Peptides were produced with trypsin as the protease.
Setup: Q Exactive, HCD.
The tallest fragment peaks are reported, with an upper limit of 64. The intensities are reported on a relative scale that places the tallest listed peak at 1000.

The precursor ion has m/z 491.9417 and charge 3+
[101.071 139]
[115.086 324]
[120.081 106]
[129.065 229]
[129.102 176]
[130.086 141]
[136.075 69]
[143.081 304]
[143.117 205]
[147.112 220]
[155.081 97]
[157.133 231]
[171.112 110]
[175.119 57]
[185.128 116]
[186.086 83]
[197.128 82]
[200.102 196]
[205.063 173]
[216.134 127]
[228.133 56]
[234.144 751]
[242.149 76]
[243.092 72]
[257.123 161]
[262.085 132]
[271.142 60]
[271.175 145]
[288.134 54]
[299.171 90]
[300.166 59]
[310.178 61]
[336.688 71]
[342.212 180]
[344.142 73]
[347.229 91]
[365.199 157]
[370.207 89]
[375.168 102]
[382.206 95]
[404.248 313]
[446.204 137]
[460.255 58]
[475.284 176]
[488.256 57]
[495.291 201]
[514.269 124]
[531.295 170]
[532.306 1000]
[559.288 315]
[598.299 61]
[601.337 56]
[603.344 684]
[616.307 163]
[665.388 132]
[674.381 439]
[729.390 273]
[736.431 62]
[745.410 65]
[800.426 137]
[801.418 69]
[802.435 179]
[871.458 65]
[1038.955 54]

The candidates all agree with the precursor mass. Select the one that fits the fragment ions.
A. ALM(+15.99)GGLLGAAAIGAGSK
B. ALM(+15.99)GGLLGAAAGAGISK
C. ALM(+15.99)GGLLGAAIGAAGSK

B fits best. Counting the matched b and y ions gives 13 for A, 16 for B and 12 for C.

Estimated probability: 99%
Labelled peaks: {"147.112": "y1", "234.144": "y2", "347.229": "y3", "404.248": "y4", "475.284": "y5", "532.306": "y6", "603.344": "y7", "674.381": "y8", "745.410": "y9", "802.435": "y10", "185.128": "b2", "446.204": "b5", "559.288": "b6", "729.390": "b8", "800.426": "b9", "871.458": "b10", "129.102": "y1-H2O", "130.086": "y1-NH3", "216.134": "y2-H2O", "382.206": "b5-CH4SO", "495.291": "b6-CH4SO", "736.431": "b9-CH4SO", "157.133": "a2", "531.295": "a6", "101.071": "internal GA-CO", "115.086": "internal AA-CO", "129.065": "internal GA", "143.081": "internal AA", "143.117": "internal GL-CO", "171.112": "internal GL", "186.086": "internal GAG", "200.102": "internal GAA", "205.063": "internal M(+15.99)G", "228.133": "internal GGL", "242.149": "internal LGA", "257.123": "internal AGAG", "262.085": "internal M(+15.99)GG", "299.171": "internal GAGI", "375.168": "internal LM(+15.99)GG"}